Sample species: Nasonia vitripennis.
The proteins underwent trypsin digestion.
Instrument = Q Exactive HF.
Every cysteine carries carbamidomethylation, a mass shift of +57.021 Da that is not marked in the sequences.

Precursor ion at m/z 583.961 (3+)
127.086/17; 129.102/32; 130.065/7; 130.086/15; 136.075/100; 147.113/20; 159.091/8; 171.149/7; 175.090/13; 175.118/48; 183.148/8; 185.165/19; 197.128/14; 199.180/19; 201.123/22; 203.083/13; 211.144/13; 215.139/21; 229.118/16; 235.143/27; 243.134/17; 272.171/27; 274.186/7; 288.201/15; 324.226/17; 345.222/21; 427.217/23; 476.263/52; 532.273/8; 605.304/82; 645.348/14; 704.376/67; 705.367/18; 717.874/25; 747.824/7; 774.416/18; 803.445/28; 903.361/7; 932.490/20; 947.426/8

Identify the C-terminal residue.
Arginine [R].

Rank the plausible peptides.
ELDYPSLEVVEMAVR
ID confidence: almost certain, 99%

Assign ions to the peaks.
175.118 y1+, 274.186 y2+, 345.222 y3+, 476.263 y4+, 605.304 y5+, 704.376 y6+, 803.445 y7+, 932.490 y8+, 243.134 b2+, 947.426 b8+, 215.139 a2+, 175.090 int. MA-CO, 201.123 int. SL, 203.083 int. MA, 229.118 int. LD, 427.217 int. PSLE, 136.075 imm. Y